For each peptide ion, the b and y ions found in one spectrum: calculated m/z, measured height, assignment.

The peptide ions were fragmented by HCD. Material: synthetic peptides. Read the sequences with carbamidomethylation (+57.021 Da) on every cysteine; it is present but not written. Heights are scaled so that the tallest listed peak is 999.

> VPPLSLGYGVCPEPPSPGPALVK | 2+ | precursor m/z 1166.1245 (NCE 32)
147.1128 40 y1+
197.1284 260 b2+
246.1812 50 y2+
294.1812 120 b3+
359.2653 50 y3+
407.2653 100 b4+
494.2973 70 b5+
527.3552 100 y5+
584.3766 40 y6+
607.3813 150 b6+
664.4028 110 b7+
681.4294 619 y7+
768.4614 80 y8+
827.4662 160 b8+
865.5142 90 y9+
884.4876 200 b9+
962.5670 999 y10+
983.5560 150 b10+
1068.0640 10 y21++
1091.6095 20 y11+
1116.5903 330 y22++
1143.5867 70 b11+
1188.6624 280 y12+
1348.6930 210 y13+
1369.6820 70 b13+
1447.7614 40 y14+
1504.7828 150 y15+
1650.8196 20 b16+
1667.8462 40 y16+
1724.8677 110 y17+
1837.9517 20 y18+
1924.9838 30 y19+

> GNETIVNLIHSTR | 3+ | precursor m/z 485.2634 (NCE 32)
172.0717 440 b2+
175.1190 60 y1+
250.6324 150 y4++
276.1666 50 y2+
301.1143 60 b3+
307.1745 90 y5++
363.1987 290 y3+
363.7165 130 y6++
402.1619 20 b4+
420.7379 340 y7++
470.2722 559 y8++
500.2576 999 y4+
526.8142 240 y9++
577.3380 140 y10++
613.3416 559 y5+
641.8593 40 y11++
726.4257 310 y6+
840.4686 689 y7+
939.5370 350 y8+
1052.6211 40 y9+

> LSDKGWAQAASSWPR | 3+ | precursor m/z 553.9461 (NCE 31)
175.1190 70 y1+
201.1234 130 b2+
272.1717 190 y2+
273.1452 20 y4++
316.1503 20 b3+
316.6612 20 y5++
344.1767 10 b6++
379.6952 110 b7++
443.7245 200 b8++
458.2510 170 y3+
479.2431 110 b9++
487.2462 10 y9++
501.2667 30 b5+
514.7616 10 b10++
545.2831 350 y4+
558.2776 50 b11++
580.2858 20 y10++
632.3151 999 y5+
672.8440 50 y12++
687.3461 130 b6+
703.3522 789 y6+
730.3575 120 y13++
758.3832 290 b7+
773.8735 180 y14++
774.3893 769 y7+
886.4418 160 b8+
902.4479 120 y8+
957.4789 80 b9+
973.4850 60 y9+
1028.5160 20 b10+
1159.5643 20 y10+
1216.5858 40 y11+

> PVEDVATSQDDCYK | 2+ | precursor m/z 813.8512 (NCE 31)
147.1128 80 y1+
197.1284 649 b2+
310.1761 100 y2+
326.1711 330 b3+
441.1980 999 b4+
470.2068 310 y3+
540.2664 230 b5+
585.2337 260 y4+
611.3035 100 b6+
700.2607 190 y5+
712.3512 40 b7+
799.3832 10 b8+
828.3193 150 y6+
915.3513 420 y7+
1016.3989 559 y8+
1087.4360 819 y9+
1157.4957 20 b11+
1186.5045 240 y10+
1301.5314 250 y11+
1430.5740 410 y12+
1529.6425 110 y13+

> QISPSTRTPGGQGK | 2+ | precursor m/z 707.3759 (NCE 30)
147.1128 115 y1+
204.1343 307 y2+
242.1499 423 b2+
329.1819 230 b3+
389.2143 38 y4+
543.2885 730 y6+
586.8046 768 y12++
634.3231 38 b13++
643.3466 38 y13++
871.4632 38 b8+
901.4850 38 y9+
1085.5698 845 y11+
1172.6018 999 y12+
1210.6174 38 b12+

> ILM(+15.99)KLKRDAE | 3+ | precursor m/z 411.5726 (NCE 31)
148.0604 40 y1+
219.0975 20 y2+
227.1754 40 b2+
374.2108 20 b3+
430.2534 150 y7++
490.2256 60 y4+
502.3058 20 b4+
503.7711 519 y8++
560.3132 999 y9++
618.3206 110 y5+
731.4046 120 y6+
859.4996 110 y7+

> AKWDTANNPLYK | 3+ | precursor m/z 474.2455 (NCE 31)
147.1128 230 y1+
200.1394 210 b2+
260.6601 360 y4++
301.6503 60 b5++
310.1761 569 y2+
337.1689 30 b6++
386.2187 80 b3+
423.2602 200 y3+
451.2118 50 b8++
501.2456 160 b4+
520.3130 999 y4+
602.2933 240 b5+
634.3559 240 y5+
673.3304 190 b6+
675.3461 20 y11++
748.3988 370 y6+
787.3734 160 b7+
819.4359 60 y7+
901.4163 70 b8+
920.4836 20 y8+
1035.5105 10 y9+

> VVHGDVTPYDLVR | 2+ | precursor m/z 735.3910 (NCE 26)
175.1190 20 y1+
336.2030 150 b3+
387.2714 30 y3+
393.2245 20 b4+
508.2514 40 b5+
607.3198 50 b6+
636.3226 999 y11++
685.8568 70 y12++
708.3675 30 b7+
762.4145 90 y6+
863.4622 90 y7+
962.5306 50 y8+
1077.5575 50 y9+
1083.5105 10 b10+
1134.5790 220 y10+
1271.6378 30 y11+

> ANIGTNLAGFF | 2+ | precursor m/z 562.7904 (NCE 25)
166.0863 999 y1+
186.0873 220 b2+
299.1714 110 b3+
313.1547 270 y2+
356.1928 40 b4+
370.1761 70 y3+
441.2133 100 y4+
457.2405 100 b5+
571.2834 40 b6+
668.3402 60 y6+
684.3675 120 b7+
755.4046 70 b8+
812.4261 190 b9+
826.4094 20 y8+
939.4935 30 y9+
959.4945 130 b10+

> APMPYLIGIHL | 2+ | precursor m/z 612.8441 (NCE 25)
169.0972 270 b2+
269.1608 110 y2+
300.1376 170 b3+
397.1904 20 b4+
439.2664 100 y4+
463.2789 370 y8++
528.7991 310 y9++
547.2968 110 b10++
552.3504 70 y5+
560.2537 20 b5+
577.3256 220 y10++
665.4344 50 y6+
673.3378 30 b6+
786.4219 40 b7+
828.4978 70 y7+
843.4433 20 b8+
925.5505 999 y8+
956.5274 60 b9+
1056.5911 210 y9+

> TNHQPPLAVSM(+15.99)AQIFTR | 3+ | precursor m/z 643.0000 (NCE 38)
175.1190 414 y1+
276.1666 185 y2+
289.6377 86 b5++
338.1641 228 b6++
353.1568 400 b3+
368.2110 43 y6++
394.7061 71 b7++
423.2350 485 y3+
430.2247 114 b8++
481.2154 814 b4+
536.3191 585 y4+
578.2681 157 b5+
664.3777 514 y5+
735.4148 999 y6+
788.4050 157 b7+
859.4421 457 b8+
882.4502 171 y7+
958.5105 71 b9+
969.4822 257 y8+

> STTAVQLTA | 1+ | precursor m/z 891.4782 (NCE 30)
189.0870 64 b2+
191.1026 170 y2+
290.1347 170 b3+
304.1867 74 y3+
361.1718 999 b4+
432.2453 446 y4+
460.2402 606 b5+
588.2988 287 b6+
701.3828 298 b7+
802.4305 64 b8+

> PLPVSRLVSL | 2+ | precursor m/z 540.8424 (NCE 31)
132.1019 200 y1+
219.1339 729 y2+
318.2024 30 y3+
325.7029 40 b6++
382.2449 90 b7++
475.2951 50 b9++
650.3984 400 b6+
763.4825 999 b7+
862.5509 779 b8+
949.5829 130 b9+